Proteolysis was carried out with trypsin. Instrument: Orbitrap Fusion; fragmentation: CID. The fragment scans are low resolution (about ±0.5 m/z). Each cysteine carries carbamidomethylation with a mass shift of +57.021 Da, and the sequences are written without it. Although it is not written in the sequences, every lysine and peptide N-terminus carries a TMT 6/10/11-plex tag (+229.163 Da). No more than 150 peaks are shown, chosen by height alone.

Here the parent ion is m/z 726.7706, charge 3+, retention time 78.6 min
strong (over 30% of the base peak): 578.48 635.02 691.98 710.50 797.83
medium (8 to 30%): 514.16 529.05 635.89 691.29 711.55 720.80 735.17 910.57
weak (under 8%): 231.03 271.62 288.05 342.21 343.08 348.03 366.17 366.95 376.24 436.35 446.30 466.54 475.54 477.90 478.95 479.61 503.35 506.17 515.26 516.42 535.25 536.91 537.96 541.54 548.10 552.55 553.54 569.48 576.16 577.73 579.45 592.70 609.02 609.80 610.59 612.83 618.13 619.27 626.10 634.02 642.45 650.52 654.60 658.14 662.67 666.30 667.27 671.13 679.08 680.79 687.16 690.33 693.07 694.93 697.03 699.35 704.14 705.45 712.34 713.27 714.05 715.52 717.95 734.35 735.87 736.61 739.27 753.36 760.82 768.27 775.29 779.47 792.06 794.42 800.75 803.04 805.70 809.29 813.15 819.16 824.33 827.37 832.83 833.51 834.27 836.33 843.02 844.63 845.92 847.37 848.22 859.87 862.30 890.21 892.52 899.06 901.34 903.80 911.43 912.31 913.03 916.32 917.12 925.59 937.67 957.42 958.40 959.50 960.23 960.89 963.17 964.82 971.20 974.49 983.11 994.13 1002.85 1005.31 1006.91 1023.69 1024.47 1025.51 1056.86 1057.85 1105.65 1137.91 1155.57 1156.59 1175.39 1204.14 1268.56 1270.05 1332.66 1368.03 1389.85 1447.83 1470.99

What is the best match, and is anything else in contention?
LLGSLDEVVLLSPVPELR
Posterior probability: 0.99

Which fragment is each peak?
635.02 [b(10)++] | 578.48 [b(9)++] | 797.83 [y(7)] | 710.50 [y(6)] | 691.29 [b(11)++] | 711.55 [y(6) isotope] | 735.17 [b(12)++] | 514.16 [y(4)] | 529.05 [b(8)++] | 720.80 [parent-H2O+++] | 910.57 [y(8)] | 515.26 [y(4) isotope] | 911.43 [y(8) isotope] | 1002.85 [b(17)++] | 1155.57 [b(9)] | 1023.69 [y(9)]

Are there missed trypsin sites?
No missed sites.

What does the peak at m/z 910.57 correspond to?
m/z 910.57 = y(8); the last 8 residues (LSPVPELR), charge 1+.